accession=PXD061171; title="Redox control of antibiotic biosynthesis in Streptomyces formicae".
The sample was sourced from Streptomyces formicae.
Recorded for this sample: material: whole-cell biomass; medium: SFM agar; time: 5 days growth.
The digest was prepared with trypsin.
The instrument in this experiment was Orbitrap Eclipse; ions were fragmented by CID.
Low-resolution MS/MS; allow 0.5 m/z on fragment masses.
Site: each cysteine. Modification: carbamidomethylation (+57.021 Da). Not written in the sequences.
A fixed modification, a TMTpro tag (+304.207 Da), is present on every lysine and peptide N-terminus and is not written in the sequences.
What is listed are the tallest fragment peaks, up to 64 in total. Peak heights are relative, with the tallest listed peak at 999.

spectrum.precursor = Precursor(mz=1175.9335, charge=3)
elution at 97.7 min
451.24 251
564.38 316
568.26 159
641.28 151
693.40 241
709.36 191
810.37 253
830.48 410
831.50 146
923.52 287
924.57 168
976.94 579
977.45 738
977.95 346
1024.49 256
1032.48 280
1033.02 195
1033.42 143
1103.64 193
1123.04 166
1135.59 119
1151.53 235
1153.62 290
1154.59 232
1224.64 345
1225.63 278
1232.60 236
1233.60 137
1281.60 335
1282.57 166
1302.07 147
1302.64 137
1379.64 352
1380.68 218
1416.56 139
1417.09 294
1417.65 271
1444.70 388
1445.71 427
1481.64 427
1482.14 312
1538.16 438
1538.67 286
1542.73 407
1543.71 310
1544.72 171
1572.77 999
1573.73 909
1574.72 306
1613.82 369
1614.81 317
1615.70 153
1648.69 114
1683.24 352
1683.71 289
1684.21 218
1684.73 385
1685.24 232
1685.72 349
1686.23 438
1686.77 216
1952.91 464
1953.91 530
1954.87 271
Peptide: AGFETLTEAGYQ[Deamidated]PEIAYFECLHELK
ID confidence: leaning
Other candidates: AGFETLTEAGYQPEIAYFECLHELK with an M+1 precursor (doubtful)
Protein match: Ketol-acid reductoisomerase (NADP(+)) (ilvC, A0A291QG73)
Residues: 209-233
Organism: Streptomyces formicae
Precursor neutral mass: 3524.779 Da
Annotated peaks (first sequence):
451.24 251 (y1)
564.38 316 (y2)
568.26 159 (unassigned)
641.28 151 (b10^2)
693.40 241 (y3)
709.36 191 (b4)
810.37 253 (b5)
830.48 410 (y4)
831.50 146 (y4 iso1)
923.52 287 (b6)
924.57 168 (b6 iso1)
976.94 579 (unassigned)
977.45 738 (y13^2)
977.95 346 (unassigned)
1024.49 256 (b7)
1032.48 280 (unassigned)
1033.02 195 (y14-17^2 or y14-18^2)
1033.42 143 (unassigned)
1103.64 193 (y6)
1123.04 166 (y15^2)
1135.59 119 (b8-18)
1151.53 235 (y16^2)
1153.62 290 (b8)
1154.59 232 (b8 iso1)
1224.64 345 (b9)
1225.63 278 (b9 iso1)
1232.60 236 (y7)
1233.60 137 (y7 iso1)
1281.60 335 (b10)
1282.57 166 (b10 iso1)
1302.07 147 (y19^2)
1302.64 137 (unassigned)
1379.64 352 (y8)
1380.68 218 (y8 iso1)
1416.56 139 (unassigned)
1417.09 294 (b22^2)
1417.65 271 (unassigned)
1444.70 388 (b11)
1445.71 427 (b11 iso1)
1481.64 427 (b23^2)
1482.14 312 (unassigned)
1538.16 438 (b24^2)
1538.67 286 (unassigned)
1542.73 407 (y9)
1543.71 310 (y9 iso1)
1544.72 171 (unassigned)
1572.77 999 (unassigned)
1573.73 909 (unassigned)
1574.72 306 (unassigned)
1613.82 369 (y10)
1614.81 317 (y10 iso1)
1615.70 153 (unassigned)
1648.69 114 (unassigned)
1683.24 352 (unassigned)
1683.71 289 (unassigned)
1684.21 218 (unassigned)
1684.73 385 (unassigned)
1685.24 232 (unassigned)
1685.72 349 (unassigned)
1686.23 438 (unassigned)
1686.77 216 (unassigned)
1952.91 464 (y13)
1953.91 530 (y13 iso1)
1954.87 271 (unassigned)